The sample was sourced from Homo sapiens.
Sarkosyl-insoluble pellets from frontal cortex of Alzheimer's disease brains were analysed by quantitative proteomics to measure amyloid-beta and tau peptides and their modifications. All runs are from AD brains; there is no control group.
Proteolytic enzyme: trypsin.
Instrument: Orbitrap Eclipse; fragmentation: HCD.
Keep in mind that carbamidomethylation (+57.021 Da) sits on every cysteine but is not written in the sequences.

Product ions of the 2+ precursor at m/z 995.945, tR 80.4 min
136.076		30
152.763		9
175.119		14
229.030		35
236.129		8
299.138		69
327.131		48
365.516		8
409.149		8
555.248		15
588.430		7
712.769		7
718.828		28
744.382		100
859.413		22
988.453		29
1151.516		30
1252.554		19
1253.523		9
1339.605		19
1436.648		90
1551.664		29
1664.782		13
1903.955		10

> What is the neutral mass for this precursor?
1989.875 Da, i.e. (m/z − 1.00728) × 2.

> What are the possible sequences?
* YYIDPSTYEDPCQAIR | 99%

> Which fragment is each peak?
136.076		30 [immonium Y]
152.763		9 [?]
175.119		14 [y1]
229.030		35 [?]
236.129		8 [?]
299.138		69 [a2]
327.131		48 [b2]
365.516		8 [?]
409.149		8 [?]
555.248		15 [b4]
588.430		7 [?]
712.769		7 [?]
718.828		28 [y12^2+]
744.382		100 [y6]
859.413		22 [y7]
988.453		29 [y8]
1151.516		30 [y9]
1252.554		19 [y10]
1253.523		9 [?]
1339.605		19 [y11]
1436.648		90 [y12]
1551.664		29 [y13]
1664.782		13 [y14]
1903.955		10 [?]